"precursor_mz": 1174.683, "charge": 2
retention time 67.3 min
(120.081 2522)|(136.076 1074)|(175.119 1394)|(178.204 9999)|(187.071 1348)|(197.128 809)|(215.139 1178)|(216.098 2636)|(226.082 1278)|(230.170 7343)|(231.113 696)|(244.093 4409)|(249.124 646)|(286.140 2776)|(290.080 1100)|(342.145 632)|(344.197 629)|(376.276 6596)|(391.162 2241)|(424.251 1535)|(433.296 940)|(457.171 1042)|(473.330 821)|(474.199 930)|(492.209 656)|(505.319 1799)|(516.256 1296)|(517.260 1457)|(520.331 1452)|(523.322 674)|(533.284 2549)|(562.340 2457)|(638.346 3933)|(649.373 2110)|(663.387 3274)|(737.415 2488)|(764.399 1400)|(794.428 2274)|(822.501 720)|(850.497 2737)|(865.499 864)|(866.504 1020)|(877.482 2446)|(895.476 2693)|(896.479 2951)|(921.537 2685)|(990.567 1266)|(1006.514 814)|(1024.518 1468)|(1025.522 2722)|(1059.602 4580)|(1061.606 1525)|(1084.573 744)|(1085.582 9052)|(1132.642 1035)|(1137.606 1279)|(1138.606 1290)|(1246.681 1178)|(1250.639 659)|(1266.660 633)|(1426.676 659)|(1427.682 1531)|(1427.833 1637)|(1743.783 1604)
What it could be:
#1 [TMT6plex]-GHVDVLAPTVQELAALEK[TMT6plex]	90%
Monoisotopic mass: 2347.3517 Da
Explained intensity: 24%
Protein: ATP-dependent RNA helicase DDX1 (Ddx1, Q91VR5)
Protein positions: 703-720
Taxon: Mus musculus
Order not fixed by the main ion series: G1-H2, P8-L16
Assignments: 230.17 (intact tag) | 376.28 (y_1) | 424.25 (b_2) | 505.32 (y_2) | 523.32 (b_3) | 638.35 (b_4) | 737.42 (b_5) | 822.50 (a_6) | 850.50 (b_6) | 921.54 (b_7) | 1427.83 (y_11)

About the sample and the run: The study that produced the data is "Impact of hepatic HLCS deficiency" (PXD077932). Organism(s): Mus musculus. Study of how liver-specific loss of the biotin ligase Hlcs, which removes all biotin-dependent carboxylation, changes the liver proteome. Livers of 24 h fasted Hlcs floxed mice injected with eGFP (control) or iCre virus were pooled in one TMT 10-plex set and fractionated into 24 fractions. Enzyme used for proteolysis: trypsin. Note that the data were acquired on Orbitrap Fusion Lumos with HCD fragmentation.